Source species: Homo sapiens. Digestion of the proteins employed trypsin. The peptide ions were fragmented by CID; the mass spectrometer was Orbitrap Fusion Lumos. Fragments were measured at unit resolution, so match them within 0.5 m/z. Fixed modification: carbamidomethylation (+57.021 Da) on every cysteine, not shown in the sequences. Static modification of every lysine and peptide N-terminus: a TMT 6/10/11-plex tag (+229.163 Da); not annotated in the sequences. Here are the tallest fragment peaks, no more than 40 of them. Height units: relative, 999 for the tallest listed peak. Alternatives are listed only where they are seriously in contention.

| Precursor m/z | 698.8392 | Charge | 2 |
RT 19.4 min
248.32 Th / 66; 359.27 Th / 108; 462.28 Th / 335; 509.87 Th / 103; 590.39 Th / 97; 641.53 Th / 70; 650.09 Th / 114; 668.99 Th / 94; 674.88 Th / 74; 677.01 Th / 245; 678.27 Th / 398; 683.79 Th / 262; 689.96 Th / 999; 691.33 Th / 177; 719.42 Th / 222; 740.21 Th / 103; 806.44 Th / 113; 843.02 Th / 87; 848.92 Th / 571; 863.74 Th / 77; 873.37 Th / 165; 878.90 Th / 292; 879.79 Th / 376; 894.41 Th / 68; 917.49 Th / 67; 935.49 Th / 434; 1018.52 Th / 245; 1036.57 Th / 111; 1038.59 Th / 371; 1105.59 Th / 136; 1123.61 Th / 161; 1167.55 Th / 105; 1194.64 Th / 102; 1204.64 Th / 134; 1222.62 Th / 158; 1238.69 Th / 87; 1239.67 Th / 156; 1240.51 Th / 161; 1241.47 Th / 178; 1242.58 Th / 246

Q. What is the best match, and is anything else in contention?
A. EGSSESETSVR
ID confidence: 99%

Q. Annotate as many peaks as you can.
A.
b1	359.27
y4	462.28
b4	590.39
y6	678.27
p-18(2+)	689.96
b5	719.42
b6	806.44
y8	894.41
b7-18	917.49
b7	935.49
b8-18	1018.52
b8	1036.57
y10	1038.59
b9-18	1105.59
b9	1123.61
a10	1194.64
b10-18	1204.64
b10	1222.62

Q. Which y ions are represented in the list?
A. y4, y6, y8 and y10.